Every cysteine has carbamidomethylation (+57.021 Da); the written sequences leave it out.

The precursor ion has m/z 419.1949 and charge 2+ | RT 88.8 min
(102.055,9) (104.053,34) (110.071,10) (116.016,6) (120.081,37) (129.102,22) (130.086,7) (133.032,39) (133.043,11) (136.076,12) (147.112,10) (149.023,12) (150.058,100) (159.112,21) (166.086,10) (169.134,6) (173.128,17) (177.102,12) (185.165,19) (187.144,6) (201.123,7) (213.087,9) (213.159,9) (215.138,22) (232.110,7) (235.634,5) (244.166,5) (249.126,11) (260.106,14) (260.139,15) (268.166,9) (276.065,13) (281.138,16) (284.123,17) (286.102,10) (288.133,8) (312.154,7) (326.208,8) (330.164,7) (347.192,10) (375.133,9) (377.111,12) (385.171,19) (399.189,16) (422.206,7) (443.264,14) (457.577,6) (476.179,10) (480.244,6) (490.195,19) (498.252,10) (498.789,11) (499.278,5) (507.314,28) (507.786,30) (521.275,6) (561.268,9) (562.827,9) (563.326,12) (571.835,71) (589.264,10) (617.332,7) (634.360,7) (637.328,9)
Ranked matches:
- LTDCVVM (prob. 95%)
PTMs: only the fixed ones; Molecular formula: C34H60N8O12S2; Calculated monoisotopic mass: 836.3772 Da; Precursor error: -2.3 ppm; Intensity explained: 28%; Observed mass: 836.375 Da; Specificity: one end was not made by the enzyme; Order not shown by the fragments: L1-T2
Explained peaks:
(102.055,9)[unassigned] (104.053,34)[immonium M] (110.071,10)[unassigned] (116.016,6)[unassigned] (120.081,37)[unassigned] (129.102,22)[unassigned] (130.086,7)[unassigned] (133.032,39)[unassigned] (133.043,11)[immonium C(cam)] (136.076,12)[unassigned] (147.112,10)[unassigned] (149.023,12)[unassigned] (150.058,100)[y1] (159.112,21)[unassigned] (166.086,10)[unassigned] (169.134,6)[unassigned] (173.128,17)[unassigned] (177.102,12)[unassigned] (185.165,19)[unassigned] (187.144,6)[a2] (201.123,7)[unassigned] (213.087,9)[unassigned] (213.159,9)[unassigned] (215.138,22)[b2] (232.110,7)[unassigned] (235.634,5)[unassigned] (244.166,5)[unassigned] (249.126,11)[y2] (260.106,14)[unassigned] (260.139,15)[unassigned] (268.166,9)[unassigned] (276.065,13)[unassigned] (281.138,16)[unassigned] (284.123,17)[unassigned] (286.102,10)[unassigned] (288.133,8)[unassigned] (312.154,7)[b3-H2O] (326.208,8)[unassigned] (330.164,7)[b3] (347.192,10)[unassigned] (375.133,9)[DCV internal] (377.111,12)[TDC internal] (385.171,19)[unassigned] (399.189,16)[unassigned] (422.206,7)[unassigned] (443.264,14)[unassigned] (457.577,6)[unassigned] (476.179,10)[TDCV internal] (480.244,6)[unassigned] (490.195,19)[b4] (498.252,10)[unassigned] (498.789,11)[unassigned] (499.278,5)[unassigned] (507.314,28)[unassigned] (507.786,30)[unassigned] (521.275,6)[unassigned] (561.268,9)[a5] (562.827,9)[unassigned] (563.326,12)[unassigned] (571.835,71)[unassigned] (589.264,10)[b5] (617.332,7)[unassigned] (634.360,7)[unassigned] (637.328,9)[unassigned]

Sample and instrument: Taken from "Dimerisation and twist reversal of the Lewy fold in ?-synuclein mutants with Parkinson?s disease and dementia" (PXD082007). organism=Homo sapiens. Sample details: material: brain; extract: sarkosyl-insoluble fraction; method: label-free LC-MS/MS, Q Exactive Plus. Digestion enzyme: trypsin. Fragmentation: HCD.